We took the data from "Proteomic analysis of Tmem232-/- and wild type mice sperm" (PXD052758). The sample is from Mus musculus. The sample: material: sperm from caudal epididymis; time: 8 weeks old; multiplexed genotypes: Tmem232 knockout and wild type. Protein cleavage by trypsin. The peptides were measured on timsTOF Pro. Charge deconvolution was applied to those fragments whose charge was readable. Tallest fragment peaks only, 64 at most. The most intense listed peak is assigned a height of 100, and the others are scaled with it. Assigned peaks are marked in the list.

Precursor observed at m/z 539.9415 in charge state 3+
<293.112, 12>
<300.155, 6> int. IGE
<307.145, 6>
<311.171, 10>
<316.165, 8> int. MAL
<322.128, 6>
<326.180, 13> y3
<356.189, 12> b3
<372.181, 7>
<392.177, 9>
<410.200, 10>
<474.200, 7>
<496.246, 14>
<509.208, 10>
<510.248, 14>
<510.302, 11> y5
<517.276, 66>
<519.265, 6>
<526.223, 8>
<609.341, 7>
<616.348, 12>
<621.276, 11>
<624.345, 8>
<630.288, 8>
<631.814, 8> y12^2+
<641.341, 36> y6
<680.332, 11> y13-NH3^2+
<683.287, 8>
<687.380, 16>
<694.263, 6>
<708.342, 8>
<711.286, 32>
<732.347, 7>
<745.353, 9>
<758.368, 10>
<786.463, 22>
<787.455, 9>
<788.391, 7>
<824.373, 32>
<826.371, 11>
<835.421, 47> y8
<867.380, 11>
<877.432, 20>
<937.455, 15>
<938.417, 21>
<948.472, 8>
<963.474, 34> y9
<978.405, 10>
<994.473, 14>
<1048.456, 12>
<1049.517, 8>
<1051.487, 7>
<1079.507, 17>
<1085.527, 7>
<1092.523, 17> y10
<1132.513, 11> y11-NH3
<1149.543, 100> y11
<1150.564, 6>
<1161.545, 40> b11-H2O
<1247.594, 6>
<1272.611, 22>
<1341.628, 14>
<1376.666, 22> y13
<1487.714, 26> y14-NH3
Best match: IQNIGEQGHMALLGH
P(correct): 0.99
Competing matches: -
Precursor mass error: -4.1 ppm
Matched intensity: 40%
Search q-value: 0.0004